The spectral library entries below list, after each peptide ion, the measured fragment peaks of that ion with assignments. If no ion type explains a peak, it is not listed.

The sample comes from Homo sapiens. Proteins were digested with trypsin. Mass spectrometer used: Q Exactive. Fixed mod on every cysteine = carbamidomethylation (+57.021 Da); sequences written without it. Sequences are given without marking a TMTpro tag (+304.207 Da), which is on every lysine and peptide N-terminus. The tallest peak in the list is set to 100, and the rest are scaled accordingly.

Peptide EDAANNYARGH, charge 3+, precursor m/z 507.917
440.23	52	y(4)
549.28	95	b(2)
603.30	23	y(5)
620.32	100	b(3)
691.36	47	b(4)
717.34	26	y(6)
805.40	23	b(5)
Confidence: very high, 99%

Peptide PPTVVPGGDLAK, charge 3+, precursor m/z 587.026
305.21	6	cleaved tag
327.13	10	PGGD internal
440.21	4	PGGDL internal
451.32	32	y(1)
481.28	12	y(7)^2+
511.25	1	PGGDLA internal
522.36	32	y(2)
635.44	13	y(3)
671.44	4	a(4)
699.44	12	b(4)
750.47	2	y(4)
770.51	9	a(5)
798.50	33	b(5)
807.49	5	y(5)
864.51	11	y(6)
943.55	3	y(7)-18
961.56	100	y(7)
Confidence: very high, 99%